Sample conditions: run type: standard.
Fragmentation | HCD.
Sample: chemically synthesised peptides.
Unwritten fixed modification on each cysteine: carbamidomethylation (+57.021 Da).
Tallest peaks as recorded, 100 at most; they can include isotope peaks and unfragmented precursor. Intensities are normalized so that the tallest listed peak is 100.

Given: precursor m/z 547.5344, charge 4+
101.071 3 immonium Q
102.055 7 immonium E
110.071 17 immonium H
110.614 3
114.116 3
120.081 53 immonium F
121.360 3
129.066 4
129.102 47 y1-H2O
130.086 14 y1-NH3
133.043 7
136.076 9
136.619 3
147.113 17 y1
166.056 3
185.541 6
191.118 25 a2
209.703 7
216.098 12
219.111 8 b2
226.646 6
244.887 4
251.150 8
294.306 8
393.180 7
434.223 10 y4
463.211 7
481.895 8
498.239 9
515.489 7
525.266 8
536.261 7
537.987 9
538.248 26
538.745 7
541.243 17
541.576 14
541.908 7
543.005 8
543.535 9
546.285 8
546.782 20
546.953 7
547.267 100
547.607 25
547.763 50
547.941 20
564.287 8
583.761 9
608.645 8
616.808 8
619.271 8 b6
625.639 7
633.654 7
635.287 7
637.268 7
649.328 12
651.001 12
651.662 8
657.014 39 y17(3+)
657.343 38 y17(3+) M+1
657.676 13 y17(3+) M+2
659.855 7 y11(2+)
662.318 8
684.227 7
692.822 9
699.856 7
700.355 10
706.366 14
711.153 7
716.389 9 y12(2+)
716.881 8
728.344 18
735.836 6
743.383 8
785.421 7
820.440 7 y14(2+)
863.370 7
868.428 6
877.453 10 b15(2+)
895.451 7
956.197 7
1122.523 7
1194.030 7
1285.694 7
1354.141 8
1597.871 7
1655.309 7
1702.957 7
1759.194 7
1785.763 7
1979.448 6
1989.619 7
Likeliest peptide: AFSQNAHLVQHQRVHTGEK
Estimated probability: 0.90
Mods: none | Elemental formula: C94H147N33O28 | Theoretical neutral mass: 2186.1093 Da | Precursor mass error: -0.4 ppm | Bonds covered: 7 of 18 | Observed mass: 2186.108 Da | Stretches of unproven order: A1-F2, S3-N5, V9-H15, T16-E18